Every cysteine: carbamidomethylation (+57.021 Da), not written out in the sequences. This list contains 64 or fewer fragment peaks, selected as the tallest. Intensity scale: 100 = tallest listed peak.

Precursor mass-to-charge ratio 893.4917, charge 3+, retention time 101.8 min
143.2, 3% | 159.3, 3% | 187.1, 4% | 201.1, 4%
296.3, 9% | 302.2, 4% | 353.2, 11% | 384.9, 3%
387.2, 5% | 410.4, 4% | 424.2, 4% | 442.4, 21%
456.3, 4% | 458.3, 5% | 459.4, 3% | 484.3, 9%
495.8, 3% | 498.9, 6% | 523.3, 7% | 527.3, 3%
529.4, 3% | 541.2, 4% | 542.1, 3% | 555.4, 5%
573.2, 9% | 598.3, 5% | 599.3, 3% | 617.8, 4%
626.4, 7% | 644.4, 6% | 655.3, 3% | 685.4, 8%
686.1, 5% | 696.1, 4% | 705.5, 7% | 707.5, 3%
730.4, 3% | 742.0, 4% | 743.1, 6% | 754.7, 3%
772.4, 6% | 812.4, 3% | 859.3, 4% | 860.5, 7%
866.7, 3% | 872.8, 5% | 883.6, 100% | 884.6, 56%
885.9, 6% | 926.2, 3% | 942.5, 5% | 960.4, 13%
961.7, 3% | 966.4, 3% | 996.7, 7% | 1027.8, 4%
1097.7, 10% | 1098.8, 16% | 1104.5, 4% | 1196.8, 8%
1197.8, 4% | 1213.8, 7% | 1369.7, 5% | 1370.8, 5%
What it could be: {"SVDAEAAQGMPGVVGIVTIPTGVAVIAR": "very strong"}
Modified residues: none; Error: +2.2 ppm; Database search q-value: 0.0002
Identified fragments: 883.6 -> y_9+, 884.6 -> y_9+ isotope, 442.4 -> y_9++, 960.4 -> b_10+, 1097.7 -> y_11+, 573.2 -> b_6+, 484.3 -> b_5-H2O+, 685.4 -> y_7+ or b_15++, 1196.8 -> y_12+, 626.4 -> b_7-H2O+, 1213.8 -> b_13+, 996.7 -> y_10+, 772.4 -> b_8+, 644.4 -> b_7+, 498.9 -> y_10++, 555.4 -> b_6-H2O+, 458.3 -> y_4+, 1369.7 -> b_15+, 1370.8 -> b_15+ isotope, 942.5 -> b_10-H2O+, 187.1 -> b_2+, 1197.8 -> y_12+ isotope, 302.2 -> b_3+, 742.0 -> b_16++, 529.4 -> y_5+, 159.3 -> a_2+, 866.7 -> y_9-NH3+

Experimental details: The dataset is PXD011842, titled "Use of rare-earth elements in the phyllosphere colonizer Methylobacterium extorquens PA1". Organism: Methylorubrum extorquens PA1. Sample conditions: strain: PA1; material: bacterial cells. Protein digestion was performed with trypsin. The spectra come from Orbitrap Fusion, and fragmentation was by HCD. Low-resolution MS/MS; allow 0.5 m/z on fragment masses.